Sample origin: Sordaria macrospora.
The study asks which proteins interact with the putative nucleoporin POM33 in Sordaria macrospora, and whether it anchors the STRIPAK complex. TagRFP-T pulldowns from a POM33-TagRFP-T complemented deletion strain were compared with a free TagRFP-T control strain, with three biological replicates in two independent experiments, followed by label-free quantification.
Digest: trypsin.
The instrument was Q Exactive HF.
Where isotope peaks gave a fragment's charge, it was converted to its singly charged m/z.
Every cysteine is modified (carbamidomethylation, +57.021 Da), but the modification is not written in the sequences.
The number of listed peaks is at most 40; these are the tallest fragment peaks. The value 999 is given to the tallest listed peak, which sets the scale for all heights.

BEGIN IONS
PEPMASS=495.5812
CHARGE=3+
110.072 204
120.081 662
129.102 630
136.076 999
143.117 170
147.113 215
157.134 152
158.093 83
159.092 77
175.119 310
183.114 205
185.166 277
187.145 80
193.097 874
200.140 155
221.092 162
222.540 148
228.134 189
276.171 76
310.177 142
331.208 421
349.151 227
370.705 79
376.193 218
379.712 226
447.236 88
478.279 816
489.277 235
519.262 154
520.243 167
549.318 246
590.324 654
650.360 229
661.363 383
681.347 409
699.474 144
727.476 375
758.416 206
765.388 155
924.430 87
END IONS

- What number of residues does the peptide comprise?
  12 residues long.

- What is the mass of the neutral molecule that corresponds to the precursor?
  1483.722 Da; that is (m/z − 1.00728) times 3.

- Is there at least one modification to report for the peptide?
  The answer is no.

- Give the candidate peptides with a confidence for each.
  GYQVLNEPHWNK
Confidence: very high
Lower-ranked matches: none found

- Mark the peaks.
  [(110.07, "immonium H"), (129.10, "y1-H2O"), (136.08, "immonium Y"), (147.11, "y1"), (159.09, "immonium W"), (193.10, "a2"), (221.09, "b2"), (349.15, "b3"), (447.24, "y3"), (519.26, "y8++"), (681.35, "y5"), (924.43, "y7")]

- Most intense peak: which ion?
  The peak at m/z 136.076 is immonium Y: the immonium ion of tyrosine.